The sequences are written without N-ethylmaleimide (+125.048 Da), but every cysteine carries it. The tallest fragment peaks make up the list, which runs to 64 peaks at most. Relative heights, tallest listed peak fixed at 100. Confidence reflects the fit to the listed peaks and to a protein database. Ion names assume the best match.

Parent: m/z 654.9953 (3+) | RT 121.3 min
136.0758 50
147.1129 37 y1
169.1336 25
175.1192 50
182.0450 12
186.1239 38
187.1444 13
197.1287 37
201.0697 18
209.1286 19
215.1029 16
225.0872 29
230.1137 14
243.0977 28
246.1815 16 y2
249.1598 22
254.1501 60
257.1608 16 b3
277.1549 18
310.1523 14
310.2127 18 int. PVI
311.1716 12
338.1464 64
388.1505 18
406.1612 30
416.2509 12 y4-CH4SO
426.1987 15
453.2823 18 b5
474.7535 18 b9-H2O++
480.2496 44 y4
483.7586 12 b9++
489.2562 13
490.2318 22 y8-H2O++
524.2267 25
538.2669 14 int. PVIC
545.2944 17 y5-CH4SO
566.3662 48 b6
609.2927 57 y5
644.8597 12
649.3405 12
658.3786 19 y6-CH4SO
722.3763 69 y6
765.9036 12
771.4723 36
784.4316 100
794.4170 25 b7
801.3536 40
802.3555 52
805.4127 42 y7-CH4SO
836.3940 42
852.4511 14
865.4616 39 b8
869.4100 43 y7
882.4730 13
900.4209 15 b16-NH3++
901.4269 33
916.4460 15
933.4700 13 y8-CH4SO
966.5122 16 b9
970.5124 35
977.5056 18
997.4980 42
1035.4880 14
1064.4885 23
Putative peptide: AGKPVICATQM[Oxidation]LESM[Oxidation]VK
Estimated confidence: 99%
Alternatives: none found
Monoisotopic mass: 1961.9624 Da
Share of listed intensity explained: 35%
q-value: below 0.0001
Protein: Pyruvate kinase (Pyk, O62619)
Position in protein: 323-339
Taxon: Drosophila melanogaster
Residues the ladder does not order: A1-K3, P4-V5, S14-M15

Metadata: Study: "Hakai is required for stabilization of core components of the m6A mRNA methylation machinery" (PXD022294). In terms of species, the sample is from Drosophila melanogaster. Experimental condition: strain: S2R+; material: cells; genotype: control knockdown (lacZ dsRNA). Cleavage enzyme: trypsin. MS/MS on Q Exactive Plus, fragmentation by HCD.